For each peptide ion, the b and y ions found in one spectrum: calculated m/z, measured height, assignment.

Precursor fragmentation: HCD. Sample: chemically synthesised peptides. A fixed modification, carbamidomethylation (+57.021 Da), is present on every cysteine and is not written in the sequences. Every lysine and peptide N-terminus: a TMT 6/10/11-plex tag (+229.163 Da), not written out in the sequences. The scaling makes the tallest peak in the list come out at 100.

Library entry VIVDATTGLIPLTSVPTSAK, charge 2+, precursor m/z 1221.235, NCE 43
```
    picco 329.239 int. 100.0 <b1>
    picco 376.276 int. 31.0 <y1>
    picco 442.323 int. 75.0 <b2>
    picco 447.313 int. 14.0 <y2>
    picco 534.345 int. 19.0 <y3>
    picco 541.391 int. 28.0 <b3>
    picco 635.393 int. 6.0 <y4>
    picco 656.418 int. 100.0 <b4>
    picco 727.455 int. 28.0 <b5>
    picco 728.453 int. 5.0 <y12 2+>
    picco 732.445 int. 98.0 <y5>
    picco 828.503 int. 18.0 <b6>
    picco 831.514 int. 8.0 <y6>
    picco 893.530 int. 2.0 <y16 2+>
    picco 918.546 int. 6.0 <y7>
    picco 929.551 int. 9.0 <b7>
    picco 986.572 int. 38.0 <b8>
    picco 1019.593 int. 3.0 <y8>
    picco 1099.656 int. 23.0 <b9>
    picco 1212.740 int. 9.0 <b10>
    picco 1229.730 int. 9.0 <y10>
    picco 1342.814 int. 1.0 <y11>
```

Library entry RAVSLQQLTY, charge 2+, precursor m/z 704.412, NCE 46
```
    picco 182.081 int. 53.0 <y1>
    picco 283.129 int. 32.0 <y2>
    picco 378.750 int. 23.0 <b5 2+>
    picco 386.271 int. 20.0 <b1>
    picco 442.779 int. 97.0 <b6 2+>
    picco 457.308 int. 16.0 <b2>
    picco 506.809 int. 27.0 <b7 2+>
    picco 556.377 int. 16.0 <b3>
    picco 643.409 int. 55.0 <b4>
    picco 756.493 int. 63.0 <b5>
    picco 884.552 int. 100.0 <b6>
    picco 1012.610 int. 14.0 <b7>
```

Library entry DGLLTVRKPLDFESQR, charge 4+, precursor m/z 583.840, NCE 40
```
    picco 175.119 int. 68.0 <y1>
    picco 303.178 int. 5.0 <y2>
    picco 345.197 int. 18.0 <b1>
    picco 390.210 int. 28.0 <y3>
    picco 402.219 int. 18.0 <b2>
    picco 447.959 int. 5.0 <b8 3+>
    picco 492.806 int. 12.0 <b7 2+>
    picco 496.246 int. 4.0 <y8 2+>
    picco 515.303 int. 59.0 <b3>
    picco 518.004 int. 5.0 <b10 3+>
    picco 519.252 int. 11.0 <y4>
    picco 556.347 int. 100.0 <b11 3+>
    picco 568.991 int. 2.0 <y12 3+>
    picco 605.370 int. 11.0 <b12 3+>
    picco 606.686 int. 2.0 <y13 3+>
    picco 628.387 int. 37.0 <b4>
    picco 644.381 int. 4.0 <y14 3+>
    picco 648.384 int. 24.0 <b13 3+>
    picco 663.388 int. 29.0 <y15 3+>
    picco 666.321 int. 84.0 <y5>
    picco 674.875 int. 13.0 <y9 2+>
    picco 677.394 int. 8.0 <b14 3+>
    picco 720.081 int. 17.0 <b15 3+>
    picco 729.434 int. 20.0 <b5>
    picco 781.348 int. 17.0 <y6>
    picco 828.503 int. 5.0 <b6>
    picco 834.016 int. 3.0 <b11 2+>
    picco 852.983 int. 3.0 <y12 2+>
    picco 894.432 int. 8.0 <y7>
    picco 909.525 int. 4.0 <y13 2+>
    picco 984.604 int. 5.0 <b7>
    picco 991.484 int. 41.0 <y8>
    picco 994.578 int. 4.0 <y15 2+>
```